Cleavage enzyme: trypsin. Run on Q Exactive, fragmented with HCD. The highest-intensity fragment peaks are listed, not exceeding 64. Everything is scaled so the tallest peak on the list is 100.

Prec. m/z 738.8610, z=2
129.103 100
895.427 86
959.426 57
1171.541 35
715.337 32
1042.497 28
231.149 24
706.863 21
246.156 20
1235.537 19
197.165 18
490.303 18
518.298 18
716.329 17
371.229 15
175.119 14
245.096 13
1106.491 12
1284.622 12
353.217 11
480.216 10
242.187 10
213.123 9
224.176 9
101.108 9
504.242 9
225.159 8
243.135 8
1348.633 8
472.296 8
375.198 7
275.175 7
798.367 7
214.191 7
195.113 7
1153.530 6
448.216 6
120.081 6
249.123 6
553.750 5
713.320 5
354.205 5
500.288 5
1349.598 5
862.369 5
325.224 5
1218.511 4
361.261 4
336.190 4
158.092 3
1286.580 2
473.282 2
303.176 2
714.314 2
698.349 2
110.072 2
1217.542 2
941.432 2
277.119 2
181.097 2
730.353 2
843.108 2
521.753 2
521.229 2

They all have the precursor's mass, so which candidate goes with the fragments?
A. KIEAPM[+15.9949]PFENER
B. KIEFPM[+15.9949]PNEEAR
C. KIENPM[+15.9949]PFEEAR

Option B, KIEFPM[+15.9949]PNEEAR.

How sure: 99%
Peak identities:
* 101.108 = a1
* 120.081 = imm. F
* 158.092 = y1-NH3
* 175.119 = y1
* 214.191 = a2
* 224.176 = b2-H2O
* 225.159 = b2-NH3
* 242.187 = b2
* 246.156 = y2
* 353.217 = b3-H2O
* 354.205 = b3-NH3
* 371.229 = b3
* 375.198 = y3
* 448.216 = y8-CH4SO++
* 480.216 = y8++
* 490.303 = a4
* 500.288 = b4-H2O
* 504.242 = y4
* 518.298 = b4
* 521.753 = y9-CH4SO++
* 553.750 = y9++
* 706.863 = parent-CH4SO++
* 715.337 = y6
* 730.353 = parent-NH3++
* 862.369 = y7
* 895.427 = y8-CH4SO
* 959.426 = y8
* 1042.497 = y9-CH4SO
* 1106.491 = y9
* 1171.541 = y10-CH4SO
* 1218.511 = y10-NH3
* 1235.537 = y10
* 1284.622 = y11-CH4SO
* 1348.633 = y11